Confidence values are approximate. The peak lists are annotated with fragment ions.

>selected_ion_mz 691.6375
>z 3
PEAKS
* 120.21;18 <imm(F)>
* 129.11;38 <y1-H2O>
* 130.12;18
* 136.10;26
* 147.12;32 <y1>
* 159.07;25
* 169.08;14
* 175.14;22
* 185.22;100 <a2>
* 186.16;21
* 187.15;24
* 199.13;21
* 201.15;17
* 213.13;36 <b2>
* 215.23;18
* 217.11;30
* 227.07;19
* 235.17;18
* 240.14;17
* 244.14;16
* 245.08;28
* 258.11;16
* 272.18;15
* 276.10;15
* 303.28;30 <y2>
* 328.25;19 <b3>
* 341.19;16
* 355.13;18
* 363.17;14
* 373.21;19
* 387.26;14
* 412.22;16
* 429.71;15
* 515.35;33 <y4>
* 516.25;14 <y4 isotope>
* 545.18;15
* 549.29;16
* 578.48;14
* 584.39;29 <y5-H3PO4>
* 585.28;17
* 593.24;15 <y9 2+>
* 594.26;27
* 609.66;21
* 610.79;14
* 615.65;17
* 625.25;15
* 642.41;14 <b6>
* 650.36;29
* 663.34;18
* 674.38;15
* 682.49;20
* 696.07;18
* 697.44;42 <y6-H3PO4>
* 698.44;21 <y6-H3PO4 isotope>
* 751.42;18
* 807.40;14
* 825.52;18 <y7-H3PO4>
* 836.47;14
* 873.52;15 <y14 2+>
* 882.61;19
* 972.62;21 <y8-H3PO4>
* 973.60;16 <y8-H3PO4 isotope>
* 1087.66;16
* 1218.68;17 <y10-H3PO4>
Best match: IVDEQGDMDFQIS[Phospho]PDRK, probability 0.99
Modified residues: phosphorylation on S13; Precursor mass error: -0.7 ppm; Matched intensity: 39%; From protein: Ankyrin-2 (Ank2, Q8C8R3); Protein positions: 2078-2094; Observed mass: 2071.891 Da; Order taken from the database: I1-V2, E4-G6, D7-M8, D9-S13, P14-D15

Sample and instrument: Sample species: Mus musculus. Instrument | Orbitrap Fusion Lumos. The fragment scans are low resolution (about ±0.5 m/z).